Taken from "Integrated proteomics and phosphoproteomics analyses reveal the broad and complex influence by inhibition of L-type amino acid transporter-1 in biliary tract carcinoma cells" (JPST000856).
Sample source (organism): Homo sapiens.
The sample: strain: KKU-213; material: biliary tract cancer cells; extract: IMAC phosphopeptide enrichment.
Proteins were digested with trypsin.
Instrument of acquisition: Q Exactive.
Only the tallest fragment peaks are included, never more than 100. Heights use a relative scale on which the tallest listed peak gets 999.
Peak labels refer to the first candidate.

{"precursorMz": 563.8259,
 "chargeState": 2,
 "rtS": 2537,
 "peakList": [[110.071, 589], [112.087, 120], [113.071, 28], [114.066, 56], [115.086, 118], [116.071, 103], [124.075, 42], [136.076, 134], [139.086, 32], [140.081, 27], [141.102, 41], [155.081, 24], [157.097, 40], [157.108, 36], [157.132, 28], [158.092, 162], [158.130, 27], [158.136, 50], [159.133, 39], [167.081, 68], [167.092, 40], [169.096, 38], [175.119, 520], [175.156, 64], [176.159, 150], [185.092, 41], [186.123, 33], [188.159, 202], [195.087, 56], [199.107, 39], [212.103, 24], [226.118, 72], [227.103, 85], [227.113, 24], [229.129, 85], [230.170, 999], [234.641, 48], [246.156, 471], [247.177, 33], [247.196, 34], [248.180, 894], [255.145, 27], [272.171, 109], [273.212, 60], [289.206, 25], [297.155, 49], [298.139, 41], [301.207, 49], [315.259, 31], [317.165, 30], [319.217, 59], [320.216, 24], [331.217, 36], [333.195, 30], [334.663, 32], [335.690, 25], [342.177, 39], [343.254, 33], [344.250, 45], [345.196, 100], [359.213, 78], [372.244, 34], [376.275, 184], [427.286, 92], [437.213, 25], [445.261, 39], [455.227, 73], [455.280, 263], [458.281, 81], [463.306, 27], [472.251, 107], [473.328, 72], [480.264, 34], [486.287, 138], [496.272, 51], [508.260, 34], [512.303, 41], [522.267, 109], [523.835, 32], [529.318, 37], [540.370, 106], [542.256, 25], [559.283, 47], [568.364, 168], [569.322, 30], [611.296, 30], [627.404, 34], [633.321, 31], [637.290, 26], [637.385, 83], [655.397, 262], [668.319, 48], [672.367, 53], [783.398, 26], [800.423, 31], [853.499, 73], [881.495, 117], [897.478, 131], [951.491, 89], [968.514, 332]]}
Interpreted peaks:
175.119	y1
272.171	y2
559.283	y5
672.367	y6
800.423	y7
455.280	b2
568.364	b3
157.108	y1-H2O
158.092	y1-NH3
255.145	y2-NH3
542.256	y5-NH3
783.398	y7-NH3
427.286	a2
540.370	a3
112.087	R-NH3 immonium
230.170	intact tag
Likeliest peptide: (tmt)-PQLTEGPR (65%); else (tmt)-QPLTEGPR (10%); else other (25%)
Observed mass: 1125.637 Da